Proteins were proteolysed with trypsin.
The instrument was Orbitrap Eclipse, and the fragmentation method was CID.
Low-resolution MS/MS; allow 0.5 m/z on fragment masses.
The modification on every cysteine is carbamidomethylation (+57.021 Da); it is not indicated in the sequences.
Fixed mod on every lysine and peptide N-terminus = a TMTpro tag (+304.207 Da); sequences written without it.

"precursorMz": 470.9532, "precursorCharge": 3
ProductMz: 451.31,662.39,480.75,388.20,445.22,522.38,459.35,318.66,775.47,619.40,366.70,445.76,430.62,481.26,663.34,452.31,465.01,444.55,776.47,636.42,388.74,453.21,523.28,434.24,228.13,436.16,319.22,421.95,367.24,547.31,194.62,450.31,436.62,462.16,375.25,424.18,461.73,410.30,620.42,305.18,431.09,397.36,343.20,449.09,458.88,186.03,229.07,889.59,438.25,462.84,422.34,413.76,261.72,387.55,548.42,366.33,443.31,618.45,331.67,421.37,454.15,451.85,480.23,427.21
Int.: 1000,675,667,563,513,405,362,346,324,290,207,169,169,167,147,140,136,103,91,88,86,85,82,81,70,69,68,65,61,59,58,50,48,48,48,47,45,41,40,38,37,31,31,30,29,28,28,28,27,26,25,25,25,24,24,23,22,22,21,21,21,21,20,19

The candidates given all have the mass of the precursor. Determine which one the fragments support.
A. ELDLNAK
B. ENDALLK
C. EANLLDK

ELDLNAK, listed as A.

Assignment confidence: secure, 98%
Fragment annotation:
261.72  y2++
318.66  y3++
375.25  y4++
388.20  b4++
434.24  b1
445.22  b5++
451.31  y1
465.01  precursor-H2O+++
480.75  b6++
522.38  y2
523.28  y2 M+1
547.31  b2
548.42  b2 M+1
618.45  y3-H2O
619.40  y3-NH3
620.42  y3-NH3 M+1
636.42  y3
662.39  b3
663.34  b3 M+1
775.47  b4
776.47  b4 M+1
889.59  b5